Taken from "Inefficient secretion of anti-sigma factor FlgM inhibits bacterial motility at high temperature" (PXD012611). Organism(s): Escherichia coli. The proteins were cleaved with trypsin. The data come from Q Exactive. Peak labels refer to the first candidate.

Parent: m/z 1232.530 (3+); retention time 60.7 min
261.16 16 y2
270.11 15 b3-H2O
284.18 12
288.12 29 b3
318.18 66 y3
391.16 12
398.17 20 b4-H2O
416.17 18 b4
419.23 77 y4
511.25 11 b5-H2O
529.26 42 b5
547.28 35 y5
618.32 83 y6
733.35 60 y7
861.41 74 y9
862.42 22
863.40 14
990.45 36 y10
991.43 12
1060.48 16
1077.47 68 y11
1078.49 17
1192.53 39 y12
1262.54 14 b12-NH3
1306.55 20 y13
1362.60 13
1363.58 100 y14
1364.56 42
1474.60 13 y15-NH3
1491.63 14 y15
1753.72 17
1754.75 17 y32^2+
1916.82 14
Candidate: GETQINSDLTGYGQWEYNFQGNN[Deamidated]SEGADAQTGNK picked at isotope +1
Posterior probability: 60%
Could also be: GETQIN[Deamidated]SDLTGYGQWEYNFQGNN[Deamidated]SEGADAQTGNK (10%); GETQINSDLTGYGQWEYN[Deamidated]FQGNN[Deamidated]SEGADAQTGNK (10%)